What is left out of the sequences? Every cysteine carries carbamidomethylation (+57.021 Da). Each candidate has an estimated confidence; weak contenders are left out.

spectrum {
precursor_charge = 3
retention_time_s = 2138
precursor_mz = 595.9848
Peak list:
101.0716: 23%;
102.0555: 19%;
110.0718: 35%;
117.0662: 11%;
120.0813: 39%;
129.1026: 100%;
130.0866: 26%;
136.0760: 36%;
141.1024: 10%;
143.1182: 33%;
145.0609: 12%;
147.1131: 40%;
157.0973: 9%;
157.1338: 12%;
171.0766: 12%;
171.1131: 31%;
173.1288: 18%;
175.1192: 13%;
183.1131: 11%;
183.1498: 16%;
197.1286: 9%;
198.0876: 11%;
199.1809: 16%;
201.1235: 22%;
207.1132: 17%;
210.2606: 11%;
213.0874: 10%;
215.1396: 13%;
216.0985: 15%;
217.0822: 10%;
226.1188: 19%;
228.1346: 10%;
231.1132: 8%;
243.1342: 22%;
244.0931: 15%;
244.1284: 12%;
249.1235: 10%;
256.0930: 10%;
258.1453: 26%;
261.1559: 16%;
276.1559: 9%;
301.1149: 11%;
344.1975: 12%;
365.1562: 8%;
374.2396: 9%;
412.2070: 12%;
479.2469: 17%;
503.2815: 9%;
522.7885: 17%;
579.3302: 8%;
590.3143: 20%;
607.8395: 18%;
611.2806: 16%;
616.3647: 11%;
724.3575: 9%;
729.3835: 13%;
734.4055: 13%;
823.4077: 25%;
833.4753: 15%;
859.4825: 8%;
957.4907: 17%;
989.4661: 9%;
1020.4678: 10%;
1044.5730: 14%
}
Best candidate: QSLNEGLGQDKLELNK [0.99]
PTMs: none
Molecular formula: C75H128N22O28
Monoisotopic mass: 1784.9268 Da
Bonds covered: 11 of 15
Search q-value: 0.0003
Source protein: Rootletin-like isoform X1 (LOC116290534, A0A6P8HCS5)
Precursor neutral mass: 1784.933 Da
Termini: one end was not made by the enzyme
Fragment assignments:
y1	147.1131
y2	261.1559
y3	374.2396
y4	503.2815
y5	616.3647
y7	859.4825
y9	1044.5730
y9++	522.7885
y10++	579.3302
y11++	607.8395
y13++	729.3835
b2	216.0985
y1-H2O	129.1026
y1-NH3	130.0866
y2-NH3	244.1284
b2-H2O	198.0876
b6-H2O	611.2806
b7-H2O	724.3575
a1	101.0716
prec-NH3+++	590.3143
GLG internal	228.1346
NEG internal	301.1149
E immonium	102.0555

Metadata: Material from Actinia fragacea was analysed. The protein sample was treated with trypsin for digestion. Acquired on Q Exactive HF with HCD.